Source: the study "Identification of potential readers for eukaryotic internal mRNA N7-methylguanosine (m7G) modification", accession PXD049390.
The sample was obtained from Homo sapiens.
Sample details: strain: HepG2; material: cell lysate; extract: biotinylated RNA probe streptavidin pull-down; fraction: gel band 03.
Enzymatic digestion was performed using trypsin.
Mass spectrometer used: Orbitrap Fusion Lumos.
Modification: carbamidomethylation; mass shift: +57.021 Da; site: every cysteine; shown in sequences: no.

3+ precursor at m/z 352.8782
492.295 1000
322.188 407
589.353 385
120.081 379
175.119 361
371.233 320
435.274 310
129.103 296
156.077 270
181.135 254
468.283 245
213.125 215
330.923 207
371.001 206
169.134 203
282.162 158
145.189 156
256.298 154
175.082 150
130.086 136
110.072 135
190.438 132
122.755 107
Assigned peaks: 175.119 y1 +R, 322.188 y2 +F, 435.274 y3 +L, 492.295 y4 +G, 589.353 y5 +P, 371.233 b3 +KIE, 468.283 b4 +P, 120.081 immonium F
Proposed peptide: KIEPPGLFR
Probability correct: 0.99
Mods: none; Mass error: +0.0 ppm; Intensity explained: 55%; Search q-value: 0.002; Order not fixed by the main ion series: K1-E3